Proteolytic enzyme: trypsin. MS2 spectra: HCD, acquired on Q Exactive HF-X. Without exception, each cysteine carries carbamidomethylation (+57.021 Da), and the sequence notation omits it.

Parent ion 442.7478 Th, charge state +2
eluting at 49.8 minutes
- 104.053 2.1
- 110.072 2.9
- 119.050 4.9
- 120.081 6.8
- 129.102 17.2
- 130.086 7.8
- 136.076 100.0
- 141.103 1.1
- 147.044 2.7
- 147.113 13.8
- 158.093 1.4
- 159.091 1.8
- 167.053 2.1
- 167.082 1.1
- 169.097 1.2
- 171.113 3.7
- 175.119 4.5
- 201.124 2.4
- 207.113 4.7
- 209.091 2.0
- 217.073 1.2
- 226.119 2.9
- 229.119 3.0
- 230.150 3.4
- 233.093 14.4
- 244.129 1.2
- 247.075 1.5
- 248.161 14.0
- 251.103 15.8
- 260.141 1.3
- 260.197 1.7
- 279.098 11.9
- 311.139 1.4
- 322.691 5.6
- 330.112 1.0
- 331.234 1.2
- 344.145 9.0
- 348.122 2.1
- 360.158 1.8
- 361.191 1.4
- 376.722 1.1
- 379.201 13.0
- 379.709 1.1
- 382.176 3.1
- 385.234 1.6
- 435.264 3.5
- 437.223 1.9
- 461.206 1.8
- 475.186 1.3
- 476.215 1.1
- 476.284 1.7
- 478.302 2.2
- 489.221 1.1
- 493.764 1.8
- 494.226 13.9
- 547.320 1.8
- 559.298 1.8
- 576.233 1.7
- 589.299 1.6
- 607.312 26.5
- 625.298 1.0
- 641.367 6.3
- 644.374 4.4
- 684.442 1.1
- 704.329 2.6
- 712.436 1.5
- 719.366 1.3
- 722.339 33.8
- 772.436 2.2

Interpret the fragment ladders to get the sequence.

With m/z 442.7478 and charge 2+, the precursor has a neutral mass of 883.481 Da.

y series, C-terminal end first, starting from the mass of water plus a proton (19.018):
y1 147.113: +128.095 = K
y2 260.197: +113.084 = L/I
y3 331.234: +71.037 = A
y4 478.302: +147.068 = F
y5 641.367: +163.065 = Y
How far from the last y ion to MH+? 243.12 = possibly D + K, or R + S (order not shown)

b series, read from the N-terminus, beginning at a proton (1.007):
b2 244.129: +243.122 = possibly D + K, or R + S (order not shown)
b 625.298: +381.169 = a stretch of undetermined residues
Difference between MH+ less water and the last b ion: 241.18 = possibly K + L/I (order not shown)

Partial sequence: (243.122 Da)YFALK. Any L could be I.

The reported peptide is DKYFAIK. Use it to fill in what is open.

243.122 Da is DK, whose residues add up to 243.122.
The peptide's calculated mass is 883.480 Da.

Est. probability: 0.99
Identified fragments: 136.076 -> imm Y, 129.102 -> y1-H2O, 147.113 -> y1, 379.201 -> a3, 130.086 -> y1-NH3, 120.081 -> imm F, 641.367 -> y5, 382.176 -> YFA internal, 226.119 -> b2-H2O, 478.302 -> y4, 260.197 -> y2, 385.234 -> y6++, 331.234 -> y3, 244.129 -> b2, 376.722 -> y6-NH3++, 625.298 -> b5
Apparently also in the isolation window: LGAPALTSR [z=2] - 171.113 -> b2, 175.119 -> y1, 476.284 -> y4, 547.320 -> y5, 644.374 -> y6, 772.436 -> y8